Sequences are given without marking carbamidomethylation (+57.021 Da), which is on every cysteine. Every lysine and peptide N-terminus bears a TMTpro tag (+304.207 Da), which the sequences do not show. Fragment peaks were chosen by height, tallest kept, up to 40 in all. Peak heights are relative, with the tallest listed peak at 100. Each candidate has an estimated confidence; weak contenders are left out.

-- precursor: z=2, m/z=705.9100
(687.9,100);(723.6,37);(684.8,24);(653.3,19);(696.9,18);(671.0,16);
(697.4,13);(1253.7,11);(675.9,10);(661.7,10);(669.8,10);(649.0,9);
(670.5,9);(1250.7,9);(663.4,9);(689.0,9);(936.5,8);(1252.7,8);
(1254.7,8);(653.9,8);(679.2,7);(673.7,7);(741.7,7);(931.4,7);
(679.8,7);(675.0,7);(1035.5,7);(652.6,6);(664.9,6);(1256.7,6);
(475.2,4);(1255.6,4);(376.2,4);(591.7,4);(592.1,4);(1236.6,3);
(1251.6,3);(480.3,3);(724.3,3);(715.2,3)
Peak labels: y4 = 480.3, y9 = 936.5, y10 = 1035.5, b1 = 376.2, b2 = 475.2, b7 = 931.4, b10 = 1236.6, prec-H2O++ = 696.9
Top candidate: AVANTGLPAHR - good, 90%
Error: -0.7 ppm
Measured neutral mass: 1409.805 Da
Stretches of unproven order: A3-L7, P8-H10

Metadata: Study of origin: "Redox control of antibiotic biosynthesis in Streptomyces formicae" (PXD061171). Organism(s): Streptomyces formicae. Experimental condition: material: whole-cell biomass; medium: SFM agar; time: 5 days growth. Protease: trypsin. The instrument in this experiment was Orbitrap Eclipse; ions were fragmented by CID. Fragment m/z values are accurate only to about 0.5.